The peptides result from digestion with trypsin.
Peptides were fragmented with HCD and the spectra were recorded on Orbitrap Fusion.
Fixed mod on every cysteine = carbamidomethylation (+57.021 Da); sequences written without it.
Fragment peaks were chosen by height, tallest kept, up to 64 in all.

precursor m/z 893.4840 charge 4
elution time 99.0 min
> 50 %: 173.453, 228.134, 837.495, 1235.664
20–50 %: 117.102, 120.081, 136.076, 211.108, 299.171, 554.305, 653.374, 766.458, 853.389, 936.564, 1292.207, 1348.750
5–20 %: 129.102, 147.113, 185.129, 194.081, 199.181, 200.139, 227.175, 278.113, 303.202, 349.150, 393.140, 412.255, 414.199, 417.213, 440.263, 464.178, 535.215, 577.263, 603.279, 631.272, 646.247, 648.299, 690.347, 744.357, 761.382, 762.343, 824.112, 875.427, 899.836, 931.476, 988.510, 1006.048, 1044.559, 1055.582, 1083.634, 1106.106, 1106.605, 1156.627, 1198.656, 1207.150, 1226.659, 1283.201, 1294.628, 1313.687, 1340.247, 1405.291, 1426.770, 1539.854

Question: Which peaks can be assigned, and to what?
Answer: y1 +K = 147.113; y3 +GV = 303.202; y4 +H = 440.263; y5 +N = 554.305; y6 +V = 653.374; y7 +L = 766.458; y8 +A = 837.495; y9 +V = 936.564; y10 +F = 1083.634; y11 +D = 1198.656; y12 +D = 1313.687; y13 +I = 1426.770; y14 +L = 1539.854; y18++ = 1006.048; y19++ +V = 1055.582; y20++ +T = 1106.106; y21++ +T = 1156.627; y22++ +T = 1207.150; y23++ +G = 1235.664; y23+++ = 824.112; y24++ +L = 1292.207; y25++ +L = 1348.750; y26++ +L = 1405.291; b2 +VQ = 228.134; b3 +A = 299.171; b4 +D = 414.199; b5 +Y = 577.263; b7 +NA = 762.343; b8 +L = 875.427; b9 +L = 988.510; y1-H2O = 129.102; y23-H2O++ = 1226.659; y24-H2O++ = 1283.201; y25-NH3++ = 1340.247; b2-NH3 = 211.108; a2 = 200.139; int AL = 185.129; int LL-CO = 199.181; int LL = 227.175; int YN = 278.113; int YNA = 349.150; int DYN = 393.140; int NALL = 412.255; int ADYN = 464.178; immonium F = 120.081; immonium Y = 136.076; y20++ M+1 = 1106.605

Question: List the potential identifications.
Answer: VQADYNALLLGTTTVEDKVLIDDFVALVNHGVK [very strong]

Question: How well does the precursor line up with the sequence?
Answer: Error in ppm: +2.5 (calculated m/z 893.4818).

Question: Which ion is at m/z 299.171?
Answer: It is b3 at m/z 299.171: the first 3 residues (VQA), charge 1+.

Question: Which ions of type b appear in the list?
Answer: b2, b3, b4, b5, b7, b8 and b9.

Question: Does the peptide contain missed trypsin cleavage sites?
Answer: Yes: after K18 (1 in all).